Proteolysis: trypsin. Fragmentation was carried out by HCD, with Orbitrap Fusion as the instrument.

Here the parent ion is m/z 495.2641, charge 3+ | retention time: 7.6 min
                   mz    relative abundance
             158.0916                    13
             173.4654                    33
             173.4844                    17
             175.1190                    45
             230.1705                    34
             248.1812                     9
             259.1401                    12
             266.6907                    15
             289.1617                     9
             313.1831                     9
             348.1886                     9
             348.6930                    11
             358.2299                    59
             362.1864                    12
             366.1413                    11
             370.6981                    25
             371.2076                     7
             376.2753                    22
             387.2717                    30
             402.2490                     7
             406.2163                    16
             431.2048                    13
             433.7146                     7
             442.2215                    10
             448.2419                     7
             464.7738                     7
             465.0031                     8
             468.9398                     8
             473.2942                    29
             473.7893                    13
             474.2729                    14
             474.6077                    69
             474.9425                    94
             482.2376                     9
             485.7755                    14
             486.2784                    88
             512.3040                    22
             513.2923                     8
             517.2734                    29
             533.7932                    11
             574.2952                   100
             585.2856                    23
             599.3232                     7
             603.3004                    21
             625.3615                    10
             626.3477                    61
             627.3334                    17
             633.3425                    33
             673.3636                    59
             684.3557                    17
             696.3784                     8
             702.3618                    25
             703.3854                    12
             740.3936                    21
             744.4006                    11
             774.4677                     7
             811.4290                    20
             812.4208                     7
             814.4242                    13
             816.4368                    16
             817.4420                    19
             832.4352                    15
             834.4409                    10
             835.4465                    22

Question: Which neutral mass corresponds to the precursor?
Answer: 1482.770 Da, the result of (m/z minus 1.00728) times 3.

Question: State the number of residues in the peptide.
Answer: Residues: 14.

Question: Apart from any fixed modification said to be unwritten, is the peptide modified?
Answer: Yes (a TMT 6/10/11-plex tag on the N-terminus).

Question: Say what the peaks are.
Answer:
y1 175.1190
y5 517.2734
y5++ 259.1401
y6 574.2952
y7 673.3636
y8 744.4006
b2 358.2299
b4 512.3040
b5 626.3477
b6 740.3936
b7 811.4290
y1-NH3 158.0916
cleaved tag 230.1705

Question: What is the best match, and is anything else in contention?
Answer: [TMT6plex]-GAPGNNAVGPGTSR (99%)